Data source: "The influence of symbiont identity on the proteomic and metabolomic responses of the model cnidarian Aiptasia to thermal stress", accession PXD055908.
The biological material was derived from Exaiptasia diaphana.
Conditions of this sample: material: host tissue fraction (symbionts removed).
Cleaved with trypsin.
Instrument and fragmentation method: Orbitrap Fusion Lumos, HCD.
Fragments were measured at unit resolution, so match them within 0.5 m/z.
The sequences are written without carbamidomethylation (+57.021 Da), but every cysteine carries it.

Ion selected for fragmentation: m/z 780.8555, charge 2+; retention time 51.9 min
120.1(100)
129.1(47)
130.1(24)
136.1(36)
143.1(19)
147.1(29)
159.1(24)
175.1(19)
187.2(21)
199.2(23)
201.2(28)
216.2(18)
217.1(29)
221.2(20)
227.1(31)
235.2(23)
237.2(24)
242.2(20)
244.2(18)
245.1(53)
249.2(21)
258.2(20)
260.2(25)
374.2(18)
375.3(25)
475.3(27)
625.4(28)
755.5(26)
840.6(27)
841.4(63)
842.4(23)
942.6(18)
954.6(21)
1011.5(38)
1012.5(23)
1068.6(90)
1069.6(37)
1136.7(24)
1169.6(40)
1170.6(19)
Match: EDFTGGLSESYDLK [99%]
Elemental formula: C68H101N15O27
Monoisotopic mass: 1559.6991 Da
Precursor error: -1.7 ppm
Matched intensity: 67%
Cleavages seen: 10 of 13
Precursor neutral mass: 1559.696 Da
Termini: one end was not made by the enzyme
Order not shown by the fragments: E1-D2, S8-E9, S10-Y11
Peak annotations:
120.1(100) [immonium F]
129.1(47) [y1-H2O]
130.1(24) [?]
136.1(36) [immonium Y]
143.1(19) [?]
147.1(29) [y1]
159.1(24) [?]
175.1(19) [?]
187.2(21) [?]
199.2(23) [?]
201.2(28) [?]
216.2(18) [?]
217.1(29) [a2]
221.2(20) [?]
227.1(31) [b2-H2O]
235.2(23) [?]
237.2(24) [?]
242.2(20) [y2-H2O]
244.2(18) [?]
245.1(53) [b2]
249.2(21) [?]
258.2(20) [?]
260.2(25) [y2]
374.2(18) [b3-H2O]
375.3(25) [y3]
475.3(27) [b4-H2O]
625.4(28) [y5]
755.5(26) [?]
840.6(27) [?]
841.4(63) [y7]
842.4(23) [y7 iso1]
942.6(18) [?]
954.6(21) [y8]
1011.5(38) [y9]
1012.5(23) [y9 iso1]
1068.6(90) [y10]
1069.6(37) [y10 iso1]
1136.7(24) [?]
1169.6(40) [y11]
1170.6(19) [y11 iso1]